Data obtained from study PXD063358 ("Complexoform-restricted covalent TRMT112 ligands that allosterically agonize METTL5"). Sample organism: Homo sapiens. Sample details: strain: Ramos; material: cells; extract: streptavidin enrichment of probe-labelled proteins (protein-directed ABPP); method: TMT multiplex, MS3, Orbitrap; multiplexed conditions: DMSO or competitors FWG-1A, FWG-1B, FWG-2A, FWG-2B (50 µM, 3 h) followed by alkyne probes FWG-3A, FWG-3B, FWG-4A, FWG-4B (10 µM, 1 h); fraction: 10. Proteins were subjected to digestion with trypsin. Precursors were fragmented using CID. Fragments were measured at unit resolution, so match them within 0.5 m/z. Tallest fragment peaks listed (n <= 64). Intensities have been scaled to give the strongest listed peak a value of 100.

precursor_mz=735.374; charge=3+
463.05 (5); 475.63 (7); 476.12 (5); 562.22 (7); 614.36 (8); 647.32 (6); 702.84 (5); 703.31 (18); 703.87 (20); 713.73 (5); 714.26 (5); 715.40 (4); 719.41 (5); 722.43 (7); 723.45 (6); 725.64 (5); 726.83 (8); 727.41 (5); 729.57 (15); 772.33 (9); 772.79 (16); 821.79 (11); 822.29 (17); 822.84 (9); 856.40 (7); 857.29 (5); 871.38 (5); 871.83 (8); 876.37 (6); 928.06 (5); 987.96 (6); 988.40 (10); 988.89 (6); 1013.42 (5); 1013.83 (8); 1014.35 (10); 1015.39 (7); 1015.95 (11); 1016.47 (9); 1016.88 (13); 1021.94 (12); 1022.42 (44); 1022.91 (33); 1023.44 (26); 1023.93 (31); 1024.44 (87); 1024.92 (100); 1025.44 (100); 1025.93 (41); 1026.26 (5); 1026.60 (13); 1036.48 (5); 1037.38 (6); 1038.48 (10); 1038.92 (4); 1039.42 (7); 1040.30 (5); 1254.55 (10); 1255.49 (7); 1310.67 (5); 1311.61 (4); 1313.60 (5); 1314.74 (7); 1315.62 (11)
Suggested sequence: [TMTpro]-GGGGGGFRGFSSGSAVVSGGSR
Probability correct: 90%
Competing matches: none
PTMs: a TMTpro tag on the N-terminus; Formula: C86[13C]7H147N29[15N]2O31; Matched intensity: 12%; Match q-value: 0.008; Species: Homo sapiens; Measured neutral mass: 2203.100 Da
What each peak is:
562.22 → y6
647.32 → b6
729.57 → prec-18^3
772.79 → b15^2
822.29 → b16^2
871.38 → b17^2
876.37 → y10
1015.95 → b21^2
1254.55 → y14
1255.49 → y14 13C
1310.67 → b12-18
1311.61 → b12-18 13C